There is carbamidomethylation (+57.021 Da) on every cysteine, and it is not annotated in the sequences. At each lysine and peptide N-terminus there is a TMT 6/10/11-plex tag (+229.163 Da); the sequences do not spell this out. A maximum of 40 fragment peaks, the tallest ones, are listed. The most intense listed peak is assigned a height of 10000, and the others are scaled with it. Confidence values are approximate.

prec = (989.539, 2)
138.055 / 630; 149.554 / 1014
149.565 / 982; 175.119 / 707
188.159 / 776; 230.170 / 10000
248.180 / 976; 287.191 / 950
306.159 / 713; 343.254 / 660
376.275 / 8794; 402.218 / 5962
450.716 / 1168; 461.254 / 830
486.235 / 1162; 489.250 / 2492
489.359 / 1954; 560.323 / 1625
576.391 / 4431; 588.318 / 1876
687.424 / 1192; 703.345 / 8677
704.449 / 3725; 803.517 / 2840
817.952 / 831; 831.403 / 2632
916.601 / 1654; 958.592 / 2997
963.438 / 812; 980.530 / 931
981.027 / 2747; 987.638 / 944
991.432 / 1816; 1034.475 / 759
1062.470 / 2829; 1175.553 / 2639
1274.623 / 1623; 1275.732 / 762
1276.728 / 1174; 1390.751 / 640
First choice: GDSVDQCALVQSIK
How sure: 99%
Modified residues: only the fixed ones; Monoisotopic mass: 1977.0607 Da; Intensity explained: 86%; Bonds covered: 13 of 13; Neutral mass: 1977.063 Da
Peak assignments:
m/z 376.275: y(1)
m/z 489.359: y(2)
m/z 576.391: y(3)
m/z 704.449: y(4)
m/z 803.517: y(5)
m/z 916.601: y(6)
m/z 987.638: y(7)
m/z 1275.732: y(9)
m/z 1390.751: y(10)
m/z 287.191: b(1)
m/z 402.218: b(2)
m/z 489.250: b(3)
m/z 588.318: b(4)
m/z 703.345: b(5)
m/z 831.403: b(6)
m/z 991.432: b(7)
m/z 1062.470: b(8)
m/z 1175.553: b(9)
m/z 1274.623: b(10)
m/z 687.424: y(4)-17
m/z 461.254: a(3)
m/z 560.323: a(4)
m/z 963.438: a(7)
m/z 1034.475: a(8)
m/z 980.530: precursor-18^2
m/z 981.027: precursor-17^2
m/z 230.170: whole tag
m/z 1276.728: y(9) M+1

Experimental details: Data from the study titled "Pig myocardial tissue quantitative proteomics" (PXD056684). Organism(s): Sus scrofa domesticus. Recorded for this sample: strain: Large White; material: myocardial tissue. Protein digestion was performed with trypsin. Tandem mass spectra were obtained on Orbitrap Fusion by means of HCD fragmentation.